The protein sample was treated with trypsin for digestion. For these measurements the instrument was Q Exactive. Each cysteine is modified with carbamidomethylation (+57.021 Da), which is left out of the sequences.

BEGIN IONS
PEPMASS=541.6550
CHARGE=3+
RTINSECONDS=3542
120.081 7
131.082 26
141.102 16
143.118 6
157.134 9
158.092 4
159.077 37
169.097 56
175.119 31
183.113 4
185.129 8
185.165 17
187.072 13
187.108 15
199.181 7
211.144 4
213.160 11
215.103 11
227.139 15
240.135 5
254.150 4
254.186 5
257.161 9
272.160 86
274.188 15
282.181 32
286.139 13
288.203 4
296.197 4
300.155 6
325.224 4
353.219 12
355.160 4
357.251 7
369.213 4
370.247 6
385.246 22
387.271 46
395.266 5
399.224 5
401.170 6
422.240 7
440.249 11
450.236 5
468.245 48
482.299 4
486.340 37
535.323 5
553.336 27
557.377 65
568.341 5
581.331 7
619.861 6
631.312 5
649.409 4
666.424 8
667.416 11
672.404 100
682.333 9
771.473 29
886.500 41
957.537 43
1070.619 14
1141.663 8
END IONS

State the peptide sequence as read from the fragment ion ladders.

The 3+ precursor at m/z 541.6550 corresponds to a neutral mass of 1621.943 Da.

Reading the y ions from the C-terminus, with water plus a proton (19.018) as the start:
y1 175.119: +156.101 = R
y2 274.188: +99.069 = V
y3 387.271: +113.083 = L/I
y4 486.340: +99.069 = V
y5 557.377: +71.037 = A
y6 672.404: +115.027 = D
y7 771.473: +99.069 = V
y8 886.500: +115.027 = D
y9 957.537: +71.037 = A
y10 1070.619: +113.082 = L/I
y11 1141.663: +71.044 = A
MH+ - last y ion: 481.29 = residues not identified by this step

b ladder, starting at 1.007 for a proton, read from the N-terminus:
b2 159.077: +158.070 = possibly A + S, or G + T
b3 272.160: +113.083 = L/I
b4 385.246: +113.086 = L/I
b5 482.299: +97.053 = P
b6 553.336: +71.037 = A
b7 666.424: +113.088 = L/I

So far the sequence reads <gap 158.070>LLPALADVDAVLVR, with masses in place of the unread parts. Each L may be isoleucine.

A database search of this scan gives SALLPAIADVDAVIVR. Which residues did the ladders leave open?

158.070: SA, 158.069 by calculation
Calculated mass 1621.940 Da; observed 1621.943 Da.

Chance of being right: 99%
Peak annotations:
175.119 → y1
274.188 → y2
387.271 → y3
486.340 → y4
557.377 → y5
672.404 → y6
771.473 → y7
886.500 → y8
957.537 → y9
1070.619 → y10
1141.663 → y11
619.861 → y12^2
159.077 → b2
272.160 → b3
385.246 → b4
482.299 → b5
553.336 → b6
666.424 → b7
158.092 → y1-NH3
257.161 → y2-NH3
370.247 → y3-NH3
254.150 → b3-H2O
535.323 → b6-H2O
131.082 → a2
357.251 → a4
141.102 → internal PA-CO
157.134 → internal AL-CO
169.097 → internal PA
185.129 → internal AL
185.165 → internal VI-CO
187.072 → internal AD
187.108 → internal DV-CO
211.144 → internal LP
213.160 → internal VI
215.103 → internal DV
282.181 → internal LPA
286.139 → internal ADV
300.155 → internal IAD
353.219 → internal PAIA
395.266 → internal ALLP
399.224 → internal IADV
401.170 → internal ADVD
468.245 → internal PAIAD